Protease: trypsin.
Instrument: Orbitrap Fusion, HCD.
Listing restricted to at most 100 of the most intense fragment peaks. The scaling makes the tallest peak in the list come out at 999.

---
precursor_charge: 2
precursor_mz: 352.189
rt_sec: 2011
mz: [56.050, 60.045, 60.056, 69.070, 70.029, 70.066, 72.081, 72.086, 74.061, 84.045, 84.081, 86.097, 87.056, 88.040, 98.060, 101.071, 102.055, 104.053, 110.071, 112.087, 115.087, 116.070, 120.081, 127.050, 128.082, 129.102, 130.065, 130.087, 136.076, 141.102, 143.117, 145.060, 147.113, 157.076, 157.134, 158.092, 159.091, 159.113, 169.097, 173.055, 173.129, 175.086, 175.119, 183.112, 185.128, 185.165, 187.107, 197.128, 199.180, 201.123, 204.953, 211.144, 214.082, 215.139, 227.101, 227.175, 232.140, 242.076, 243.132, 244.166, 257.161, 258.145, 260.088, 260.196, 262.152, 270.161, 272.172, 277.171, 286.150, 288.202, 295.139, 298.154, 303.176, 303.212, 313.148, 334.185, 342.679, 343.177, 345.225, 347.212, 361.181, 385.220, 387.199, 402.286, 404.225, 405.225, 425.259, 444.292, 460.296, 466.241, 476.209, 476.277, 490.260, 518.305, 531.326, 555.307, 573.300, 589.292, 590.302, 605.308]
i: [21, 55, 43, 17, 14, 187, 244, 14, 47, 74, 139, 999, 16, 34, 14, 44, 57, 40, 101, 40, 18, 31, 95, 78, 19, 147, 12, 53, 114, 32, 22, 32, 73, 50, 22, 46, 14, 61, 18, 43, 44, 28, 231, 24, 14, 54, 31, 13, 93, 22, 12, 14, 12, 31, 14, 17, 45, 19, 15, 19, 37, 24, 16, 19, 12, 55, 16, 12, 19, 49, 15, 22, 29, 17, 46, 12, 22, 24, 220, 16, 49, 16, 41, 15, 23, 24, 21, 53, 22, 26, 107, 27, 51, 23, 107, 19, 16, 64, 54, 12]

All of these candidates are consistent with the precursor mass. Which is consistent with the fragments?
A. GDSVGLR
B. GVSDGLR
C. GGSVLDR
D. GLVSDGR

(A)
How many b and y ions does each candidate match? 7 for A, 3 for B, 1 for C and 2 for D.

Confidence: probable
Peaks accounted for: {"60.045": "immonium S", "72.081": "immonium V", "86.097": "immonium L/I", "88.040": "immonium D", "112.087": "immonium R-17", "145.060": "a(2)", "158.092": "y(1)-17", "173.055": "b(2)", "175.119": "y(1)", "242.076": "b(3)-18", "257.161": "y(5)-18^2", "260.088": "b(3)", "288.202": "y(2)", "345.225": "y(3)", "444.292": "y(4)", "531.326": "y(5)"}